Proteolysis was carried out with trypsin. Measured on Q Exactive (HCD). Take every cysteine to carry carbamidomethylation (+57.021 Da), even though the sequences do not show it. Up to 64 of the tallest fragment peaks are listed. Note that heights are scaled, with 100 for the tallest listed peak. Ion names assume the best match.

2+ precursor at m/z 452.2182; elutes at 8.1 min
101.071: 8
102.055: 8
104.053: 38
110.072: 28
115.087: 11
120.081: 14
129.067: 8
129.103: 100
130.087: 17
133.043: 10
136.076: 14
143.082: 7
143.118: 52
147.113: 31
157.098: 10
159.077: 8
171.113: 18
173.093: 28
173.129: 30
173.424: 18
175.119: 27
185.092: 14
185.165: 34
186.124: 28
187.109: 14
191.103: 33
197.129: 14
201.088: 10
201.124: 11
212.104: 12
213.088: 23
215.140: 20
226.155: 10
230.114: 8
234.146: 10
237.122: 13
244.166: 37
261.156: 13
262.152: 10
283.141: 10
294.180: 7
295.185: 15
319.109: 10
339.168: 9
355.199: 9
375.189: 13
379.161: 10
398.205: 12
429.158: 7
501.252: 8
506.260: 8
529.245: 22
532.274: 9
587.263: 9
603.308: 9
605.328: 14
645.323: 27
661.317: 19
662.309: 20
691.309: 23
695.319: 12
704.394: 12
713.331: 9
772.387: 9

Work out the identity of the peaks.
immonium M (104.053); y2-H2O+ (173.093); y2+ (191.103); y4+ (375.189); a5+ (501.252); b5+ (529.245); y6+ (587.263); b7-H2O+ (695.319); b7+ (713.331); y8+ (772.387)

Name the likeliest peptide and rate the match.
  MGKPDPSTA: fairly high, 95%